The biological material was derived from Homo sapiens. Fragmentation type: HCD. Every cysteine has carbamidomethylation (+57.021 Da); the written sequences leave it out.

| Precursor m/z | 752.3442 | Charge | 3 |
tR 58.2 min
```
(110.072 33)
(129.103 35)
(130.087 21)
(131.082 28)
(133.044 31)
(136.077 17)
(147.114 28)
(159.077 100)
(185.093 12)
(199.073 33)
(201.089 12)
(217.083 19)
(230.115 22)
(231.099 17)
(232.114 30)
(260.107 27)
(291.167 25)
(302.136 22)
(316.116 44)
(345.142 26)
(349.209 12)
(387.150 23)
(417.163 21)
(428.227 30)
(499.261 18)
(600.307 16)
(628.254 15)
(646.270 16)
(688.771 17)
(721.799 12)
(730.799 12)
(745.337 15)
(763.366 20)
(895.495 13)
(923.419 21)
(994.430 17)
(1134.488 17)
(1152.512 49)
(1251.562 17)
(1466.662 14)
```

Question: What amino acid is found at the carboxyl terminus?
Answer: It is lysine (K).

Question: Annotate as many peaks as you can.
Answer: 147.114 y1 +K, 291.167 y3 +SG, 428.227 y4 +H, 499.261 y5 +A, 600.307 y6 +T, 763.366 y7 +Y, 923.419 y8 +C, 994.430 y9 +A, 1152.512 y11 +GT, 1251.562 y12 +V, 159.077 b2 +TG, 230.115 b3 +A, 345.142 b4 +D, 646.270 b7 +TEA, 745.337 b8 +V, 129.103 y1-H2O, 130.087 y1-NH3, 1134.488 y11-H2O, 628.254 b7-H2O, 131.082 a2, 199.073 internal DT-H2O, 201.089 internal EA, 217.083 internal DT, 231.099 internal TE, 232.114 internal VC-CO, 260.107 internal VC, 302.136 internal TEA, 417.163 internal ADTE, 110.072 H immonium, 133.044 C(cam) immonium, 136.077 Y immonium

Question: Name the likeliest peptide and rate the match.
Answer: TGADTEAVVCVGTACYTAHSGK
Estimated probability: 99%

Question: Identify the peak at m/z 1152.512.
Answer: The ion y11 gives the peak at m/z 1152.512; it corresponds to the last 11 residues (GTACYTAHSGK), charge 1+.